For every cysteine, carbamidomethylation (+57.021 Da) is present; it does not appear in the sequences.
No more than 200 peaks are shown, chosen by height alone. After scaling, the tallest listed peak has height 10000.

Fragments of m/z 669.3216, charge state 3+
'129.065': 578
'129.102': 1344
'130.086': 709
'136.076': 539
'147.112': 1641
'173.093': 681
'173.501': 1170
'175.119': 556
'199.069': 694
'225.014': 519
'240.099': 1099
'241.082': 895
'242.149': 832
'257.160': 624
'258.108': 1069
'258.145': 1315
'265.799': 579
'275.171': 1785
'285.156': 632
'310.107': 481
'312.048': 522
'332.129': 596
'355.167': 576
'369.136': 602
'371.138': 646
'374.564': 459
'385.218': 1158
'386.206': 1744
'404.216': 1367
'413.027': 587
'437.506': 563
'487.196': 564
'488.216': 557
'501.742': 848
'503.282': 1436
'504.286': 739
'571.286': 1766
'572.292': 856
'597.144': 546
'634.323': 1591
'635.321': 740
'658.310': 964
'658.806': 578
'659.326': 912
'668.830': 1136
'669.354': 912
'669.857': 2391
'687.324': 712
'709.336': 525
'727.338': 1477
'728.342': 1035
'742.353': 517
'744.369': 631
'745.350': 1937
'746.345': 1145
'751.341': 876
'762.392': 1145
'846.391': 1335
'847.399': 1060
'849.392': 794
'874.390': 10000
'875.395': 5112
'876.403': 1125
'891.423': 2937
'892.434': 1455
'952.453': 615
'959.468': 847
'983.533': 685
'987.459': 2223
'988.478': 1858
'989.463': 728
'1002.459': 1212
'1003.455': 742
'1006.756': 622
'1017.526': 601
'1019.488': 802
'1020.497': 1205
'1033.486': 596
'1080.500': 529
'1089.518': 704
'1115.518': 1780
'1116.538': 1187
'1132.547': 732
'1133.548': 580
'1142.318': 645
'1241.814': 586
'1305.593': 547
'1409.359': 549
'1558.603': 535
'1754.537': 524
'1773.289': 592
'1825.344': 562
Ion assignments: 129.102 = y1-H2O; 130.086 = y1-NH3; 147.112 = y1; 240.099 = internal QE-H2O; 242.149 = internal LQ; 257.160 = y2-H2O; 258.108 = internal QE; 258.145 = y2-NH3; 275.171 = y2; 385.218 = b3; 386.206 = y3-H2O; 404.216 = y3; 488.216 = internal EQMV; 503.282 = y4; 504.286 = y4 iso1; 571.286 = b5; 572.292 = b5 iso1; 634.323 = y5; 635.321 = y5 iso1; 658.310 = b6; 709.336 = y12-H2O^2; 727.338 = b7-H2O; 728.342 = b7-H2O iso1; 744.369 = y6-H2O; 745.350 = b7; 762.392 = y6; 846.391 = a8; 847.399 = a8 iso1; 874.390 = b8; 875.395 = b8 iso1; 876.403 = b8 iso2; 891.423 = y7; 987.459 = b9; 1002.459 = y8-NH3; 1003.455 = y8-NH3 iso1; 1019.488 = y8; 1115.518 = b10; 1132.547 = y9; 1133.548 = y9 iso1
First choice: RLDGESSELQEQMVEQK, 99%
Mods: none | Calculated monoisotopic mass: 2004.9422 Da | Precursor mass error: +0.4 ppm | Matched intensity: 60% | Source protein: Myosin-14 (Myh14, Q6URW6)

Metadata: The biological material was derived from Mus musculus. The sample: strain: CD-1 IGS. Proteolysis: trypsin. Tandem mass spectra were obtained on Orbitrap Fusion.